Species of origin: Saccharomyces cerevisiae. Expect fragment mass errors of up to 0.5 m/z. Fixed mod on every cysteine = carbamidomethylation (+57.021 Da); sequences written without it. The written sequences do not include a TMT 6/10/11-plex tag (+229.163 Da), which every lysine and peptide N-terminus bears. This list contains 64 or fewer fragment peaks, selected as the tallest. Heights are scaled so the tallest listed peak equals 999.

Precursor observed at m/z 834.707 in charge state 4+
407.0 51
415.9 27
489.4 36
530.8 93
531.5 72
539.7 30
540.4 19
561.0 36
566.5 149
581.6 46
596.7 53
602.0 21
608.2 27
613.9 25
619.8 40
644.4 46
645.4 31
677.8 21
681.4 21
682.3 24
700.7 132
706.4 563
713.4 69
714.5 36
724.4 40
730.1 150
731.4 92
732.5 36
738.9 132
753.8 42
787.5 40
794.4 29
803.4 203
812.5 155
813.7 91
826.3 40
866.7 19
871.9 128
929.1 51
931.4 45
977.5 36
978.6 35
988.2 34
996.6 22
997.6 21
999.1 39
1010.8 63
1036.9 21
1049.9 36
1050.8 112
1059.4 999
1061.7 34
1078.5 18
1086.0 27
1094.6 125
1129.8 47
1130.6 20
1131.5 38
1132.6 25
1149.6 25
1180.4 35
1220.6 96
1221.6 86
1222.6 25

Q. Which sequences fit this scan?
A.
1. ITAESVFTAAPYNHENGIACINKK [firm, 99%]

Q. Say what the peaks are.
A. 644.4 is b4, 706.4 is y14^3, 713.4 is b5-H2O, 714.5 is b5-H2O iso1, 730.1 is y15^3, 731.4 is b5, 732.5 is b5 iso1, 738.9 is y9^2, 803.4 is y10^2, 812.5 is b6-H2O, 871.9 is y11^2, 977.5 is b7, 988.2 is b16^2, 1078.5 is b8, 1129.8 is y16^2, 1149.6 is b9, 1220.6 is b10, 1221.6 is b10 iso1

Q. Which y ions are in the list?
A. y9, y10, y11, y14, y15 and y16.